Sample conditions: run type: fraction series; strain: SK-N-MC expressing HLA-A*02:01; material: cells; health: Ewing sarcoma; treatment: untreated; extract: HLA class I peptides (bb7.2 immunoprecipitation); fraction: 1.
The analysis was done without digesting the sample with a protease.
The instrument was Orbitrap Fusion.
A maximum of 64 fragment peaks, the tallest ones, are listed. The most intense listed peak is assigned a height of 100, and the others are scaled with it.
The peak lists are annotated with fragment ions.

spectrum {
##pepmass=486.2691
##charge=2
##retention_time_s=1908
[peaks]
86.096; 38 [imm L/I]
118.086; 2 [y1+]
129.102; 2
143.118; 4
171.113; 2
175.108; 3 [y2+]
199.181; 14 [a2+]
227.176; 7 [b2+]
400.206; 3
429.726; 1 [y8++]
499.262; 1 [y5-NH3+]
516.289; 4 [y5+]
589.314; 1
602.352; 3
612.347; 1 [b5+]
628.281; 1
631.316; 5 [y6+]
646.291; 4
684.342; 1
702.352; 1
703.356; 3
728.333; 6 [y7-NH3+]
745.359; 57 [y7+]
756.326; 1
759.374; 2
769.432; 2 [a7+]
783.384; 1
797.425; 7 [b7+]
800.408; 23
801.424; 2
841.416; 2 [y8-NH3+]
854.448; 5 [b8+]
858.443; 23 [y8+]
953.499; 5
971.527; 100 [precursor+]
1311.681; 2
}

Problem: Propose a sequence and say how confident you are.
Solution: ILNDRGQGV
Reliability: firm, 99%
Not ruled out: -